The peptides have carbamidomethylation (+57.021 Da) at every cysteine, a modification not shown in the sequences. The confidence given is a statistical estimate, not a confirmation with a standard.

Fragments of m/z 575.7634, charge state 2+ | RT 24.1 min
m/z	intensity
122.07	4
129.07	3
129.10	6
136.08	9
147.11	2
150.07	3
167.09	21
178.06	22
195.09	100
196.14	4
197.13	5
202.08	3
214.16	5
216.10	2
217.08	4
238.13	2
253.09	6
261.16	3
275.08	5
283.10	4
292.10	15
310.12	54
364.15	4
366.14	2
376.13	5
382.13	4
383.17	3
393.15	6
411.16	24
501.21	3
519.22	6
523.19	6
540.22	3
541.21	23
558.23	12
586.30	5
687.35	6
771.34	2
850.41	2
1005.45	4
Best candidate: EGNYTTYFR, highly likely, 90%
Chemical formula: C52H71N13O17
Monoisotopic mass: 1149.5091 Da
Mass error: +2.7 ppm
Intensity explained: 6%
Bond coverage: 3 of 8
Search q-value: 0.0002
Residues whose order the peaks leave open: E1-N3, T6-R9
Identified fragments: 136.08 (Imm-Y) | 283.10 (b3-H2O+) | 586.30 (y4+) | 687.35 (y5+) | 850.41 (y6+)

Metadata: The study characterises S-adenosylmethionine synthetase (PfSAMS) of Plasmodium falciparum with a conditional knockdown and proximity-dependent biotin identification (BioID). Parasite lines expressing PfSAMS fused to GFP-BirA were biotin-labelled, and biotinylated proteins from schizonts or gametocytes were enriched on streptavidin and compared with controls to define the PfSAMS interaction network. Sample conditions: organism: Plasmodium falciparum; strain: NF54; extract: streptavidin pull-down of biotinylated proteins; method: nanoLC-MS/MS Orbitrap Exploris 480 DDA positive mode. Digestion of the proteins employed trypsin. Ion dissociation was performed by HCD.